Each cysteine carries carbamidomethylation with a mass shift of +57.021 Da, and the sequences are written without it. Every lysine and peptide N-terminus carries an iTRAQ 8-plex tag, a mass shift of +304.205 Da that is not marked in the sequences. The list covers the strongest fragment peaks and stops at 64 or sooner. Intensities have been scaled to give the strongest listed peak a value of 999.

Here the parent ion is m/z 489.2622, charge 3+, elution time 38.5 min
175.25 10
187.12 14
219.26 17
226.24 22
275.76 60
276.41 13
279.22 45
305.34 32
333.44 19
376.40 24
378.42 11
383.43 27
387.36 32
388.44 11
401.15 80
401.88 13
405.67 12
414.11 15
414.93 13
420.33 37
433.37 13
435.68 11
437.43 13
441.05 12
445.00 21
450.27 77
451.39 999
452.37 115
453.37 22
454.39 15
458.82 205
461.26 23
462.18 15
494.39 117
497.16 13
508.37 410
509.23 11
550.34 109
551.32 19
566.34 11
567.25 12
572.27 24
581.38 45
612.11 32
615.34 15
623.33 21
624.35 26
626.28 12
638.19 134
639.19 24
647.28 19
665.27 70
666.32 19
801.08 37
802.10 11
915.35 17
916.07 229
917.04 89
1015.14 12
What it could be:
#1 MDDSYVK, 0.85
Monoisotopic mass: 1464.7744 Da
Precursor error: -6.6 ppm
Intensity explained: 60%
Bonds covered: 2 of 6
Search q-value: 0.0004
From protein: Fibromodulin (Fmod, A0ABK0LC61)
Observed mass: 1464.765 Da
Fragment assignments:
  451.39 y1
  226.24 y1++
  550.34 y2
  275.76 y2++
  916.07 b5
  508.37 b6++
  638.19 a3
  452.37 y1 isotope
  917.04 b5 isotope

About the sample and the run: Material from Rattus rattus was analysed. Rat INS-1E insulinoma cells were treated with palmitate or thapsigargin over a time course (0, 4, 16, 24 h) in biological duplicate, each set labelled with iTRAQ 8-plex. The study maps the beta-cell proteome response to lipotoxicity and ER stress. Recorded for this sample: material: INS-1E insulinoma cells; strain: INS-1E. Peptides were generated by digestion with trypsin. Fragmentation by CID; spectra measured on LTQ Orbitrap Velos. Fragment tolerance: 0.5 m/z.